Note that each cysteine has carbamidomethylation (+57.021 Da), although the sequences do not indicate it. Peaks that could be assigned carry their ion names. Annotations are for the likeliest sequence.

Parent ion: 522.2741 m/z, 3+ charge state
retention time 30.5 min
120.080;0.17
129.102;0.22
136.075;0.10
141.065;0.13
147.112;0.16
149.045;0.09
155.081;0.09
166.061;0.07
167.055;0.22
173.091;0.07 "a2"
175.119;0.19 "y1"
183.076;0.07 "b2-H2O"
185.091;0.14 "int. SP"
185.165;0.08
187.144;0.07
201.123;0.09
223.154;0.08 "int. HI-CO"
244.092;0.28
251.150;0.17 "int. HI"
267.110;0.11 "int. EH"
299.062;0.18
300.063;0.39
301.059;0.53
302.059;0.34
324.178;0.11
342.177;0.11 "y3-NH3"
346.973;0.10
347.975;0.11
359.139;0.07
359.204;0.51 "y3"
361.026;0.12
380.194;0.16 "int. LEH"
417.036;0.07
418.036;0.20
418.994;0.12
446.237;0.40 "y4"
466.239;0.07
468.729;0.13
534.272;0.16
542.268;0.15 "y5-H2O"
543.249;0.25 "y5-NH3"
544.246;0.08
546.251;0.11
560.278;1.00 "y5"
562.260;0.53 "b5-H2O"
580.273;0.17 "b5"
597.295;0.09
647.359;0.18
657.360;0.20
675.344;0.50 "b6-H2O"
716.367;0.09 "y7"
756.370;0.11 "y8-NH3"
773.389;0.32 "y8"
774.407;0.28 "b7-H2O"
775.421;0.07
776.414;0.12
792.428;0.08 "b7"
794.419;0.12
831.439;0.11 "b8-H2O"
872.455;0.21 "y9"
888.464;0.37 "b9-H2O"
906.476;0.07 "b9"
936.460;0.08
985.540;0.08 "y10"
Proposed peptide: EALEHIVGGVNSPSR (very strong)
PTMs: none
Calculated monoisotopic mass: 1563.8005 Da
Explained intensity: 53%
Cleavages seen: 9 of 14
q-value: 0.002
Observed mass: 1563.800 Da
Order not shown by the fragments: E1-H5, P13-S14

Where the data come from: The digest was prepared with trypsin. For these measurements the instrument was Q Exactive HF and fragmentation was done by HCD.